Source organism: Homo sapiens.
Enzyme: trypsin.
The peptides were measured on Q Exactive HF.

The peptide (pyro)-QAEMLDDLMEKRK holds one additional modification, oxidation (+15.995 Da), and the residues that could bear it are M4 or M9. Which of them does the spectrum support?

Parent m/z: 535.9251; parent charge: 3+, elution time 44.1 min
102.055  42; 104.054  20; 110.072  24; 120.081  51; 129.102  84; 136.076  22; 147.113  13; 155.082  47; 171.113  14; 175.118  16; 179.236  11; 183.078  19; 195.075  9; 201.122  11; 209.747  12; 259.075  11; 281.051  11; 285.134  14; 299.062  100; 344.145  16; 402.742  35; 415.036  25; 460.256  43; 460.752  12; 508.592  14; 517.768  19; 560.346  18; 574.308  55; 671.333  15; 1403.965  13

Site assignment: M4 ((pyro)-QAEM(ox)LDDLMEKRK). The site that agrees with y(6)^2 at 402.742, y(7)^2 at 460.256 and y(9)^2 at 574.308 is M4 and not M9.

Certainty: almost certain, 99%
Interpreted peaks: 147.113: y(1); 560.346: y(4); 402.742: y(6)^2; 460.256: y(7)^2; 517.768: y(8)^2; 574.308: y(9)^2; 183.078: b(2); 129.102: y(1)-18; 155.082: a(2); 344.145: int. LDD; 102.055: immonium E; 104.054: immonium M